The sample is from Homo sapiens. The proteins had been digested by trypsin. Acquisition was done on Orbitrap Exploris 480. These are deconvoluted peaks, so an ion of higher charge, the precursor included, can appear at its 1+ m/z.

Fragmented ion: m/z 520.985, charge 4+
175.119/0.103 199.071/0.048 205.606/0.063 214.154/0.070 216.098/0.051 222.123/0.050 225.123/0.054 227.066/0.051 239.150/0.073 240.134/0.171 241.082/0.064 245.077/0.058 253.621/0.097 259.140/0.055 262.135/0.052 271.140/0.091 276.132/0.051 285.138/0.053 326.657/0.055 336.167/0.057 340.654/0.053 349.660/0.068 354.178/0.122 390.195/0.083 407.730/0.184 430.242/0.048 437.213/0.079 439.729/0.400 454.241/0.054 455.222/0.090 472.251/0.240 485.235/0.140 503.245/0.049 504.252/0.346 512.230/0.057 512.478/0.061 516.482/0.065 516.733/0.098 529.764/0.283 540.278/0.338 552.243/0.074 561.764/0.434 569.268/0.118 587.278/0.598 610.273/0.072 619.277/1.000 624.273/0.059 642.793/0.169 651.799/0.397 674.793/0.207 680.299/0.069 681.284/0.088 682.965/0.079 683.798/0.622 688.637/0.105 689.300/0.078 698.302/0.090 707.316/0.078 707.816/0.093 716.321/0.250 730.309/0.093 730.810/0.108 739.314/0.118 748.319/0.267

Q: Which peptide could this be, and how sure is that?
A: QKNTNEEDDEVREAM[+15.9949]TR, confident, 99%

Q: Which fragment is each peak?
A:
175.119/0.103[y1+] 199.071/0.048[unassigned] 205.606/0.063[unassigned] 214.154/0.070[unassigned] 216.098/0.051[int(NT)] 222.123/0.050[unassigned] 225.123/0.054[unassigned] 227.066/0.051[int(ED-H2O)] 239.150/0.073[b2-H2O+] 240.134/0.171[b2-NH3+] 241.082/0.064[unassigned] 245.077/0.058[int(ED)] 253.621/0.097[unassigned] 259.140/0.055[y2-NH3+] 262.135/0.052[unassigned] 271.140/0.091[unassigned] 276.132/0.051[unassigned] 285.138/0.053[b5-NH3++] 326.657/0.055[unassigned] 336.167/0.057[unassigned] 340.654/0.053[unassigned] 349.660/0.068[b6-NH3++] 354.178/0.122[b3-NH3+] 390.195/0.083[y6++] 407.730/0.184[y7-CH4SO++] 430.242/0.048[y4-CH4SO+] 437.213/0.079[unassigned] 439.729/0.400[y7++] 454.241/0.054[b4-H2O+] 455.222/0.090[b4-NH3+] 472.251/0.240[b4+] 485.235/0.140[unassigned] 503.245/0.049[unassigned] 504.252/0.346[y8++] 512.230/0.057[unassigned] 512.478/0.061[unassigned] 516.482/0.065[parent-H2O++++] 516.733/0.098[parent-NH3++++] 529.764/0.283[y9-CH4SO++] 540.278/0.338[unassigned] 552.243/0.074[unassigned] 561.764/0.434[y9++] 569.268/0.118[b5-NH3+] 587.278/0.598[y10-CH4SO++] 610.273/0.072[y10-H2O++] 619.277/1.000[y10++] 624.273/0.059[unassigned] 642.793/0.169[unassigned] 651.799/0.397[y11-CH4SO++] 674.793/0.207[y11-H2O++] 680.299/0.069[unassigned] 681.284/0.088[unassigned] 682.965/0.079[unassigned] 683.798/0.622[y11++] 688.637/0.105[unassigned] 689.300/0.078[unassigned] 698.302/0.090[unassigned] 707.316/0.078[unassigned] 707.816/0.093[unassigned] 716.321/0.250[y12-CH4SO++] 730.309/0.093[unassigned] 730.810/0.108[unassigned] 739.314/0.118[y12-H2O++] 748.319/0.267[y12++]

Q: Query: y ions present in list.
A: y1, y6, y7, y8, y9, y10, y11 and y12.

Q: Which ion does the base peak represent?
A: The signal at m/z 619.277 is annotated y10++: the last 10 residues (DDEVREAMTR), charge 2+.

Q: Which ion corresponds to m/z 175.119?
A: The peak at m/z 175.119 belongs to y1+, i.e. the last residue (R), charge 1+.